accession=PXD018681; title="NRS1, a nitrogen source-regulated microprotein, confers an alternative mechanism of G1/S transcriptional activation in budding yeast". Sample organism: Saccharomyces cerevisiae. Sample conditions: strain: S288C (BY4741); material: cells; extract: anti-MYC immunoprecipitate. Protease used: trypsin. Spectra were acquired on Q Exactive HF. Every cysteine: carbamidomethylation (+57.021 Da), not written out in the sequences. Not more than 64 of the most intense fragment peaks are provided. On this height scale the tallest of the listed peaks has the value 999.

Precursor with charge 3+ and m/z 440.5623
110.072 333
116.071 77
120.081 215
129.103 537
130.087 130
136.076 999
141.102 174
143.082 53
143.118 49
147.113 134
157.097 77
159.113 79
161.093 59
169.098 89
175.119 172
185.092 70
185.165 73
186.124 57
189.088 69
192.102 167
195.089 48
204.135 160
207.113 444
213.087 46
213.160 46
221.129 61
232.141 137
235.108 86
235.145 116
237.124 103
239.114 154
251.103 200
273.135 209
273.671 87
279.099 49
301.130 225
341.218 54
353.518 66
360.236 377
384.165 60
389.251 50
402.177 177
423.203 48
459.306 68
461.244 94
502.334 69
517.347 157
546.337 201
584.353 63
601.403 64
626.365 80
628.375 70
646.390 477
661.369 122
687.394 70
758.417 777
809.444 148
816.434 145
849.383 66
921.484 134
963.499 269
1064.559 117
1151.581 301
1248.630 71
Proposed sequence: APSTFENRNVGK (0.99)
Matched intensity: 24%
Bonds covered: 8 of 11
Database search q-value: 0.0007
Observed mass: 1318.665 Da
Stretches of unproven order: N7-V10
Identified fragments: [(120.081, "F immonium"), (129.103, "y(1)-H2O+"), (130.087, "y(1)-NH3+"), (141.102, "a(2)+"), (147.113, "y(1)+"), (169.098, "b(2)+"), (186.124, "y(2)-H2O+"), (204.135, "y(2)+"), (687.394, "y(6)+"), (816.434, "y(7)+"), (963.499, "y(8)+"), (1064.559, "y(9)+"), (1151.581, "y(10)+"), (1248.630, "y(11)+")]